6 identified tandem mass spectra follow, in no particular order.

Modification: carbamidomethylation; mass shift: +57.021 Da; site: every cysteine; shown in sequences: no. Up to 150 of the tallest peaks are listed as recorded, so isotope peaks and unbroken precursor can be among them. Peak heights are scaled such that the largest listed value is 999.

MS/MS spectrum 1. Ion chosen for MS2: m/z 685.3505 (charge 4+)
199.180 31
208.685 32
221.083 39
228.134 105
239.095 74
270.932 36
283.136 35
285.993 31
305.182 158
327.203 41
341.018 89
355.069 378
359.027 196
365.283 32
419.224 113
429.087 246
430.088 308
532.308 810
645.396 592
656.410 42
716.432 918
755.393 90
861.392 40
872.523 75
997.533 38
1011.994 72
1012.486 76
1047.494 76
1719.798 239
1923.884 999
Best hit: APTKDELLECYRNEFGVAILNSAK (90%)
Molecular formula: C120H192N32O39S
Bond coverage: 10 of 23
Protein match: Putative glyceraldehyde-3-phosphate dehydrogenase, phosphorylating (gap, A0A060HNE8)
Protein's organism: Nitrososphaera viennensis
Fragment matches: int(LN) = 228.134; y3 = 305.182; int(PTK) = 327.203; y4 = 419.224; y5 = 532.308; y6 = 645.396; y7 = 716.432; b7 = 755.393; y9 = 872.523; b9 = 997.533; b17^2 = 1011.994; b18^2 = 1047.494; b14 = 1719.798; b16 = 1923.884

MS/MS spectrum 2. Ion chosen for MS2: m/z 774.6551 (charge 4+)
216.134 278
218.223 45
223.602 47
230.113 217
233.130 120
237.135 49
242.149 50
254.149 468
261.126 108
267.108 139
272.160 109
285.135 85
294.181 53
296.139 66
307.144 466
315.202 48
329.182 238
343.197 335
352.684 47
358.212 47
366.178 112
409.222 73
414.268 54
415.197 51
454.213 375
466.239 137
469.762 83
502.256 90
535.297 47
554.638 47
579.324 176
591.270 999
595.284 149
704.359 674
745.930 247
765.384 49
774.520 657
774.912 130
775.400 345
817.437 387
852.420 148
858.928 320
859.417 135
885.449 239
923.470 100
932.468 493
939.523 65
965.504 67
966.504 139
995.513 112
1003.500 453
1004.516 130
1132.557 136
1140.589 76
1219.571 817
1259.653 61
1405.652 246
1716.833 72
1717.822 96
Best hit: ISAAVHESGLASKKPTLWSEADILHFCK (99%)
Molecular formula: C139H219N37O41S
Bond coverage: 17 of 27
Protein match: GTP binding protein (NVIE_013600, A0A060HG46)
Protein's organism: Nitrososphaera viennensis
Fragment matches: int(SK) = 216.134; int(SAA) = 230.113; int(VH) = 237.135; int(AAV) = 242.149; b3-18 = 254.149; int(HE) = 267.108; b3 = 272.160; int(HF) = 285.135; y4^2 = 296.139; y2 = 307.144; a4 = 315.202; int(SAAV) = 329.182; b4 = 343.197; y5^2 = 352.684; int(VHE) = 366.178; y6^2 = 409.222; y3 = 454.213; y8^2 = 502.256; b6 = 579.324; y4 = 591.270; y5 = 704.359; y6 = 817.437; b9 = 852.420; y14^2 = 858.928; y23^3 = 885.449; y7 = 932.468; b10 = 965.504; y8 = 1003.500; y9 = 1132.557; y10 = 1219.571; y11 = 1405.652; y14 = 1716.833; y14 isotope = 1717.822

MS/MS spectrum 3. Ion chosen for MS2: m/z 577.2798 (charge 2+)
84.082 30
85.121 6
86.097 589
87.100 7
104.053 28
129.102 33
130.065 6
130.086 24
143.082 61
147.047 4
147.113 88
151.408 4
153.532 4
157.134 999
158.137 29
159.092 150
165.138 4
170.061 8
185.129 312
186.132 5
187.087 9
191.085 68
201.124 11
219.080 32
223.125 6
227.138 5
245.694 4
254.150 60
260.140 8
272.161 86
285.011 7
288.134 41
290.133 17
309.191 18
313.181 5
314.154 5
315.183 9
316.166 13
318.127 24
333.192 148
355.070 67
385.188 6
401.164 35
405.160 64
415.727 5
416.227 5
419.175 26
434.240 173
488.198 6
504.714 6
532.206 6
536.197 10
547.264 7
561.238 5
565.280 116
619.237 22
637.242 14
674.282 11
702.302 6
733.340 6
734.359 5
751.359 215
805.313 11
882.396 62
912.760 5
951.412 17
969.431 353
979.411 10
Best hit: ALSMWMTWK (99%)
Molecular formula: C54H80N12O12S2
Bond coverage: 7 of 8
Protein match: Glutamate dehydrogenase (gdhA, A0A060HPJ2)
Protein's organism: Nitrososphaera viennensis
Fragment matches: imm K-17 = 84.082; imm L/I = 86.097; imm L/I isotope = 87.100; imm M = 104.053; y1-18 = 129.102; y1-17 = 130.086; y1 = 147.113; a2 = 157.134; a2 isotope = 158.137; imm W = 159.092; b2 = 185.129; b2 isotope = 186.132; int(SM-28) = 191.085; int(LS) = 201.124; int(SM) = 219.080; b3-18 = 254.150; int(TW-28) = 260.140; b3 = 272.161; int(TW) = 288.134; int(MW-28) = 290.133; y2-18 = 315.183; y2-17 = 316.166; int(MW) = 318.127; y2 = 333.192; b4-18 = 385.188; int(WMT-18) = 401.164; int(SMW) = 405.160; y3-18 = 416.227; int(WMT) = 419.175; y3 = 434.240; int(SMWM) = 536.197; y4-18 = 547.264; y4 = 565.280; y5 = 751.359; y6 = 882.396; y7 = 969.431

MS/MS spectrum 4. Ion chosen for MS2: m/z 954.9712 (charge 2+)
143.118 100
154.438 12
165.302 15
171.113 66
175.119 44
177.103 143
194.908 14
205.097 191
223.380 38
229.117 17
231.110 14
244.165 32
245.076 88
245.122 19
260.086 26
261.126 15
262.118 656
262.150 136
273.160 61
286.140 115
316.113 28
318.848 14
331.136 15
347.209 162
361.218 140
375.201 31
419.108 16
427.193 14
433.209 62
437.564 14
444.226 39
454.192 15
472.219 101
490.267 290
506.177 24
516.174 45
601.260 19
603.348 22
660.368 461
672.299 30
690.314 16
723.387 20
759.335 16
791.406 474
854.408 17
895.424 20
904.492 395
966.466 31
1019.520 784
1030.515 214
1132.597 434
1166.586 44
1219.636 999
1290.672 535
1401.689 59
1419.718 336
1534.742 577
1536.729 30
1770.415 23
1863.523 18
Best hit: GFGLDEASLDIMGIEVSR (99%)
Molecular formula: C82H133N21O29S
Bond coverage: 16 of 17
Protein match: Uridylate kinase (pyrH, A0A060HNM3)
Protein's organism: Nitrososphaera viennensis
Fragment matches: int(GL-28) = 143.118; int(GL) = 171.113; y1 = 175.119; a2 = 177.103; b2 = 205.097; int(LD) = 229.117; int(DE) = 245.076; y2-17 = 245.122; b3 = 262.118; y2 = 262.150; int(GLD) = 286.140; int(DEA) = 316.113; a4 = 347.209; y3 = 361.218; b4 = 375.201; int(FGLD) = 433.209; b5-18 = 472.219; y4 = 490.267; b6-18 = 601.260; y5 = 603.348; y6 = 660.368; b7-18 = 672.299; b7 = 690.314; b8-18 = 759.335; y7 = 791.406; y8 = 904.492; y9 = 1019.520; y10 = 1132.597; y11 = 1219.636; y12 = 1290.672; y13 = 1419.718; y14 = 1534.742

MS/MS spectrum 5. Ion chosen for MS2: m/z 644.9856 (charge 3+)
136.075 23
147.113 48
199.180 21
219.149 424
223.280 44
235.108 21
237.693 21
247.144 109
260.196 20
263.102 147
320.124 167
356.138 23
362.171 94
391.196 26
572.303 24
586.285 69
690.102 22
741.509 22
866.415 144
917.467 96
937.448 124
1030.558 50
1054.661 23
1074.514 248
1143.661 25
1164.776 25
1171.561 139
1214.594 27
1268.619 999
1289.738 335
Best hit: VFDFGVPPHAGFGMGLER (90%)
Molecular formula: C90H129N23O23S
Bond coverage: 7 of 17
Protein match: Aspartate--tRNA(Asp/Asn) ligase (aspS2, A0A060HJF1)
Protein's organism: Nitrososphaera viennensis
Fragment matches: a2 = 219.149; int(FD-28) = 235.108; b2 = 247.144; int(FD) = 263.102; int(DFG) = 320.124; b3 = 362.171; y11^2 = 586.285; y8 = 866.415; y9 = 937.448; y10 = 1074.514; y11 = 1171.561; y12 = 1268.619

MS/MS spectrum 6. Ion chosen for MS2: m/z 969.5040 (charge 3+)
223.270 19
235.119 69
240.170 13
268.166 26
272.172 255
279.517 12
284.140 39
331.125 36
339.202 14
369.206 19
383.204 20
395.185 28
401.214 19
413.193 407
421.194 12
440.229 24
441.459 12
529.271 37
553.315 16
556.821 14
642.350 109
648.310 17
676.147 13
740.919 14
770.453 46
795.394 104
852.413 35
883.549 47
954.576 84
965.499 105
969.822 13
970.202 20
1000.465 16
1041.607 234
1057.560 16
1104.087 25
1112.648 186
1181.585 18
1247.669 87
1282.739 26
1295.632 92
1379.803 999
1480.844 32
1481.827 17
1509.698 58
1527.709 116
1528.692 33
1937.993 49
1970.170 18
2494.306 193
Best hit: FQHPWVGISGADMTPGLASALKLQEPR (99%)
Molecular formula: C131H204N36O37S
Bond coverage: 17 of 26
Protein match: Putative 2-alkenal reductase (NVIE_011300, A0A060HP70)
Protein's organism: Nitrososphaera viennensis
Fragment matches: int(HP) = 235.119; int(PGL) = 268.166; y2 = 272.172; int(PW) = 284.140; int(SGAD) = 331.125; int(PGLA) = 339.202; y3-18 = 383.204; b3-18 = 395.185; y3 = 401.214; b3 = 413.193; int(PWVG) = 440.229; y4 = 529.271; int(PWVGI) = 553.315; y10^2 = 556.821; y5 = 642.350; b12^2 = 648.310; y14^2 = 740.919; y6 = 770.453; b6 = 795.394; b7 = 852.413; y7 = 883.549; y8 = 954.576; b8 = 965.499; y9 = 1041.607; y10 = 1112.648; y24^2 = 1247.669; y12 = 1282.739; b12 = 1295.632; y13 = 1379.803; y14 = 1480.844; b14-18 = 1509.698; b14 = 1527.709; y24 = 2494.306

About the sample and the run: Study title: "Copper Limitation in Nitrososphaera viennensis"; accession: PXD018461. The sample was taken from Nitrososphaera viennensis EN76. Digestion enzyme: trypsin. Recorded on Q Exactive Plus. Peaks come from MaxQuant's processed lists, in which most multiply charged fragments are given as 1+.